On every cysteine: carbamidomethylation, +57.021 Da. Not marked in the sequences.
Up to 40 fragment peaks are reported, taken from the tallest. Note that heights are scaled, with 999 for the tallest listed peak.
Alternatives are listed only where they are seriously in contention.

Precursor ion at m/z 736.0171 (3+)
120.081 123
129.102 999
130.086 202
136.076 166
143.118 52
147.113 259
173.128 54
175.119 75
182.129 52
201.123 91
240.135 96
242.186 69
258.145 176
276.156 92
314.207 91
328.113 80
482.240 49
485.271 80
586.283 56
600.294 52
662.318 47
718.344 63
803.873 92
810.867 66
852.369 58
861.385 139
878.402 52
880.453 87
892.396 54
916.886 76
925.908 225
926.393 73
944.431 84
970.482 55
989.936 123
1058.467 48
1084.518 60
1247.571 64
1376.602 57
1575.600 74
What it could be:
#1 GGIKEDTEEYNLRDYFEK | 99%
Formula: C97H144N24O35; Precursor error: +3.1 ppm; Explained intensity: 70%; Cleavages seen: 9 of 17; Taxon: Homo sapiens; Observed mass: 2205.029 Da
Assigned peaks:
120.08,imm. F
129.10,y1-H2O
130.09,y1-NH3
136.08,imm. Y
147.11,y1
242.19,internal IK
258.15,y2-H2O
276.16,y2
485.27,b5
586.28,y4
600.29,b6
803.87,y12++
810.87,b14++
852.37,y13-H2O++
861.39,y13++
892.40,b15++
916.89,y14-H2O++
925.91,y14++
970.48,y7
989.94,y15++

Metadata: Species sampled: Homo sapiens. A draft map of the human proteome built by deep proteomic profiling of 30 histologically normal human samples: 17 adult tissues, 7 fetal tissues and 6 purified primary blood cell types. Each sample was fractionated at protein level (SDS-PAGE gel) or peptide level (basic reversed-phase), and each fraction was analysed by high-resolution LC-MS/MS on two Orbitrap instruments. Conditions of this sample: clinical group: histologically normal; time: fetal; material: liver; extract: basic reversed-phase peptide fractionation; method: basic reversed-phase fractionation, LTQ Orbitrap Elite; fraction: 30. Precursors were fragmented using HCD.